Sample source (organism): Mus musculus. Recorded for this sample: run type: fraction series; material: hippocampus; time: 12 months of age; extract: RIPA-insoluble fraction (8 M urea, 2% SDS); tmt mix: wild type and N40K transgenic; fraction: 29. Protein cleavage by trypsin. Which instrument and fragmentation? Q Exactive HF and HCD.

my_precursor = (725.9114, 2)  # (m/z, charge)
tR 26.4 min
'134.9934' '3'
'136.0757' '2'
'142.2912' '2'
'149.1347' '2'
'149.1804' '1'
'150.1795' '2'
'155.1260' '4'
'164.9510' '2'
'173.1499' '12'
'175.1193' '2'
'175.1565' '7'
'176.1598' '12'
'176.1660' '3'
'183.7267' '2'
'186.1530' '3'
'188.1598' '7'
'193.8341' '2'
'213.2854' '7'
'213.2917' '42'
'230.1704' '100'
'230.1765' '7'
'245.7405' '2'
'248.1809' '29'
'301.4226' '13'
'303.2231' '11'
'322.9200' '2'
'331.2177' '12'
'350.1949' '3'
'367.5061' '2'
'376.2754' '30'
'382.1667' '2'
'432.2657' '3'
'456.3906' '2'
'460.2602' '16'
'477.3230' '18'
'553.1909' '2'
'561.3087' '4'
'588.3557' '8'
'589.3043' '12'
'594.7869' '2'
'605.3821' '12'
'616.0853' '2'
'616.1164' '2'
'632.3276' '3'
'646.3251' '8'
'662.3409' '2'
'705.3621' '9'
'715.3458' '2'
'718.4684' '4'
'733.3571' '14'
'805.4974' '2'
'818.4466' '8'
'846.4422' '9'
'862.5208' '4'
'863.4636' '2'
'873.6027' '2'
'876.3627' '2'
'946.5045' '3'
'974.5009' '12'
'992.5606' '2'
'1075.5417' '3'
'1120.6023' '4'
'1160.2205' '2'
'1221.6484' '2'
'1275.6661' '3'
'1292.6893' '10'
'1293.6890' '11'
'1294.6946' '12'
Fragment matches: y1 +K[TMT6plex] (376.2754); y2 +T (477.3230); y3 +Q (605.3821); y4 +L (718.4684); y5 +S (805.4974); y6 +G (862.5208); y8 +EE (1120.6023); b1 +[TMT6plex]-T (331.2177); b2 +E (460.2602); b3 +E (589.3043); b4 +G (646.3251); b5 +S (733.3571); b6 +L (846.4422); b7 +Q (974.5009); b8 +T (1075.5417); y3-17 (588.3557); b5-18 (715.3458); a1 (303.2231); a2 (432.2657); a3 (561.3087); a5 (705.3621); a6 (818.4466); a7 (946.5045); whole tag (230.1704)
Top hit: [TMT6plex]-TEEGSLQTK[TMT6plex]
How sure: 99%
Modifications: a TMT 6/10/11-plex tag on the N-terminus and a TMT 6/10/11-plex tag on K9 | Cleavages seen: 8 of 8 | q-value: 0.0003 | Residues whose order the peaks leave open: none